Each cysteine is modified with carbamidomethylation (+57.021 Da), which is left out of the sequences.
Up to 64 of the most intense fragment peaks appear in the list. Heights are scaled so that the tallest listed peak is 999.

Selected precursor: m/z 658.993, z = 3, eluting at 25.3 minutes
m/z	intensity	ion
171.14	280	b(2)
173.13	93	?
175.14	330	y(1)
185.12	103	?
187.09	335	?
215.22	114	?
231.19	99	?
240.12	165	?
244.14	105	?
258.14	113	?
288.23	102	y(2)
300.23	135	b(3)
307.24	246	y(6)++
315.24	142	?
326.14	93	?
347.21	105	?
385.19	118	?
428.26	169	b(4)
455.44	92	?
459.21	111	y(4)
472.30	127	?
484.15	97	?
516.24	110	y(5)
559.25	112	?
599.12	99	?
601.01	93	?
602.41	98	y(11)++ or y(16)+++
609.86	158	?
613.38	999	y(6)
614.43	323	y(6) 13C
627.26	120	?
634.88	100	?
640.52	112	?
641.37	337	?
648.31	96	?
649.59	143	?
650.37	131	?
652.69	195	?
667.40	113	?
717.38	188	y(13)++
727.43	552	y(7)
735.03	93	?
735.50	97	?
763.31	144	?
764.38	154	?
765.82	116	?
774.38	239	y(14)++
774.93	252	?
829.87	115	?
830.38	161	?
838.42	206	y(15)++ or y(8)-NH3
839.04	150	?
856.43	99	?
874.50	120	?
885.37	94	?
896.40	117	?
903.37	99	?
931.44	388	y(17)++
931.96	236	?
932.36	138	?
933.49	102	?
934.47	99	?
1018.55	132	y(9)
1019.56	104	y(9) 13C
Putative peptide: LGEQNTENAYKNPGGNLR (prob. 0.99)
Modifications: none | Monoisotopic mass: 1973.9555 Da | Share of listed intensity explained: 44% | Backbone bonds with an ion: 12 of 17 | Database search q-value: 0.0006 | Protein match: Zinc finger protein s11-6 (Zfp617, Q9Z2X6) | Residues: 47-64 | Observed mass: 1973.957 Da | Order taken from the database: T6-A9, Y10-K11, G15-N16

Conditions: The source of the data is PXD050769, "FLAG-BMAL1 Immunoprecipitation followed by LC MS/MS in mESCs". Sample origin: Mus musculus. Recorded for this sample: strain: embryonic stem cells; material: nuclear extract; genotype: FLAG-BMAL1 expressing; treatment: anti-FLAG immunoprecipitation; extract: anti-FLAG pull-down, on-bead tryptic digest. Cleavage enzyme: trypsin. Fragment spectra were generated by HCD and measured on LTQ Orbitrap. Low-resolution MS/MS; allow 0.5 m/z on fragment masses.